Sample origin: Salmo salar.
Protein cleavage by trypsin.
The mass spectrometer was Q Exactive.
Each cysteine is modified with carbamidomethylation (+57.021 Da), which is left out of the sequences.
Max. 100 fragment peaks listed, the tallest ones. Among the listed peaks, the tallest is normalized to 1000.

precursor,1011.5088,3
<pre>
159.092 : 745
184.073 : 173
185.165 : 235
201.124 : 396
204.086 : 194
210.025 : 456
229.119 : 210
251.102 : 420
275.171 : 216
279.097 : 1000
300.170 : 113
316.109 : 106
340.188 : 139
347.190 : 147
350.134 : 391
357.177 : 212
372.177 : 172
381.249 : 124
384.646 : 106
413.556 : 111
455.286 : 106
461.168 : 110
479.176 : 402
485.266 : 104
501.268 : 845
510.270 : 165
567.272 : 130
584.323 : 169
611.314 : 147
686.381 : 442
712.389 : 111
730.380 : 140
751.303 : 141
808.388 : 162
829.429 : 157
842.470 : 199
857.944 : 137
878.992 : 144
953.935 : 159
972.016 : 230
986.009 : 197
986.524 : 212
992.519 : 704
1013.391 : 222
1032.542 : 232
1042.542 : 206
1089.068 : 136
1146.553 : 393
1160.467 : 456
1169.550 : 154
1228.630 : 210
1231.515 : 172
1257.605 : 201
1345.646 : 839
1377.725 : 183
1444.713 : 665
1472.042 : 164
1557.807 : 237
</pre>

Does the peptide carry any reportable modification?
No, nothing to report.

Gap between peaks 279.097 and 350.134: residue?
The separation is 71.037, consistent with alanine (A) at residue mass 71.037.

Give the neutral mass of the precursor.
With 1.00728 as the proton mass, (m/z − 1.00728) × 3 = 3031.505 Da.

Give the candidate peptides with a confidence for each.
YDAEVEELLVQWIVAQCGSGVGKPEAGK, 99%

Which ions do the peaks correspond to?
y3 at 275.171, y5 at 501.268, y7 at 686.381, y9 at 842.470, y11 at 986.524, y12 at 1146.553, y14 at 1345.646, y15 at 1444.713, y16 at 1557.807, y19++ at 986.009, y20++ at 1042.542, y26++ at 1377.725, b2 at 279.097, b3 at 350.134, b4 at 479.176, y13-NH3 at 1257.605, b4-H2O at 461.168, a2 at 251.102, int. EV-CO at 201.124, int. EV at 229.119, int. WI at 300.170, int. EEL at 372.177, int. ELLV at 455.286, imm W at 159.092

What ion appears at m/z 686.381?
m/z 686.381 corresponds to y7, i.e. the last 7 residues (GKPEAGK), charge 1+.

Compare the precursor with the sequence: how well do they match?
The calculated m/z is 1011.5060, so the error is +2.8 ppm.

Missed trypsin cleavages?
No site was missed.